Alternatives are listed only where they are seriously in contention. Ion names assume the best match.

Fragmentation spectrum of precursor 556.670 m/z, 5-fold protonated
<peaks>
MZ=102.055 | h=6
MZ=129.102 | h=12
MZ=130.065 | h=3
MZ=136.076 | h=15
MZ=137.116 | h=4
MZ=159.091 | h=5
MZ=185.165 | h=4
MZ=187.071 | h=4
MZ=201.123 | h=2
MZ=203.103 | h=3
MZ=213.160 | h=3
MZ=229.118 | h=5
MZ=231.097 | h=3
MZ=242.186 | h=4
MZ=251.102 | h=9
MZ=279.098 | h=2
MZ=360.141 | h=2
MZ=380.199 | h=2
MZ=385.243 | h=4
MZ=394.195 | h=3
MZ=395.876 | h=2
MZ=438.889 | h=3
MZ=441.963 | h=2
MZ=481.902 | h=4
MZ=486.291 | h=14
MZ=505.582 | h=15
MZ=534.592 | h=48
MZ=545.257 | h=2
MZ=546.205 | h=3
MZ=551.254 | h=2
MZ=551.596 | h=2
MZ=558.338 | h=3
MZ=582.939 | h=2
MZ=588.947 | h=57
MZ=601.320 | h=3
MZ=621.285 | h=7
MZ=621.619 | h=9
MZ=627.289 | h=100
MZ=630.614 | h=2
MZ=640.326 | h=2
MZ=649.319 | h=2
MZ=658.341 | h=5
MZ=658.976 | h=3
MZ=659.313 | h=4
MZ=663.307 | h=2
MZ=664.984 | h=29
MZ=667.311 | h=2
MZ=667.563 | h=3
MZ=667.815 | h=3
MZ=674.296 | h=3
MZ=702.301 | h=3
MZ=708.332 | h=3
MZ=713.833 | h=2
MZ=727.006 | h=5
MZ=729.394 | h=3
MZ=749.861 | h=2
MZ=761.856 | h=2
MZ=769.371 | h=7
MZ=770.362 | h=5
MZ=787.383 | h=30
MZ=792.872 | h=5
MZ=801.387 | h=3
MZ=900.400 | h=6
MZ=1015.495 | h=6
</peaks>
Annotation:
729.394,y6
395.876,y10+++
438.889,y11+++
481.902,y12+++
505.582,y13+++
801.387,y14++
534.592,y14+++
588.947,y15+++
627.289,y16+++
664.984,y17+++
727.006,y19+++
242.186,b2
601.320,b5
658.341,b6
787.383,b7
394.195,b7++
1015.495,b9
649.319,y11-NH3++
713.833,y12-NH3++
792.872,y14-NH3++
640.326,b6-H2O
769.371,b7-H2O
770.362,b7-NH3
187.071,int. EG
201.123,int. ID-CO
203.103,int. TE-CO
229.118,int. ID
231.097,int. TE
251.102,int. YS
279.098,int. DY
360.141,int. TEE
102.055,immonium E
136.076,immonium Y
Match: LKTEEGEIDYSAEEGENRREATPR
Conf.: 99%
Cleavages seen: 12 of 23 | From protein: Heterogeneous nuclear ribonucleoprotein L-like (HNRNPLL, Q8WVV9) | Residues: 25-48 | Observed mass: 2778.314 Da | Order not shown by the fragments: L1-K2, T3-E5, G15-R18, R19-R24

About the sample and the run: Organism of origin: Homo sapiens. The sample: material: prostate tissue, FFPE radical prostatectomy; extract: whole cell protein extract, FASP digest; method: super-SILAC spike-in, SAX fractionation, Q Exactive. The protease here was trypsin. The fragmentation method was HCD.